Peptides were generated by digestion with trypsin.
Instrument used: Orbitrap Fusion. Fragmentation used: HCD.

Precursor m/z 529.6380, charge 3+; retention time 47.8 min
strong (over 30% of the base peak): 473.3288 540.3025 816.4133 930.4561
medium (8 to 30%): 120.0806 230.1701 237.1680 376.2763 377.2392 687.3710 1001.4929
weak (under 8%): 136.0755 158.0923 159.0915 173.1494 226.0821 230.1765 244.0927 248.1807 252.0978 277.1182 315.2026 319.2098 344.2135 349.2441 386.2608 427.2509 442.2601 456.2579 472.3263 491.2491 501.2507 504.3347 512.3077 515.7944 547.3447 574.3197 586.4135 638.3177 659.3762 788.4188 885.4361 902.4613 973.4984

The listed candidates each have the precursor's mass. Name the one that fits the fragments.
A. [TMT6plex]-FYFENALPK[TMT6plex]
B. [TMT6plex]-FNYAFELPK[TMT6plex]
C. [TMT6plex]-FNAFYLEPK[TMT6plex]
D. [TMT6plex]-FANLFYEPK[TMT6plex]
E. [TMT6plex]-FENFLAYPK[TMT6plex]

[TMT6plex]-FYFENALPK[TMT6plex] (A). A count of matched b and y ions gives 10 for A, 6 for B, 4 for C, 4 for D and 4 for E.

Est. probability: 0.99
Ion assignments: 120.0806 [Imm-F]; 136.0755 [Imm-Y]; 226.0821 [internal EN-H2O]; 230.1701 [whole tag]; 237.1680 [y2++]; 244.0927 [internal EN]; 277.1182 [internal FE]; 349.2441 [a1]; 376.2763 [y1]; 377.2392 [b1]; 442.2601 [y6-NH3++]; 473.3288 [y2]; 512.3077 [a2]; 515.7944 [y7-NH3++]; 540.3025 [b2]; 586.4135 [y3]; 659.3762 [a3]; 687.3710 [b3]; 788.4188 [a4]; 816.4133 [b4]; 902.4613 [a5]; 930.4561 [b5]; 973.4984 [a6]; 1001.4929 [b6]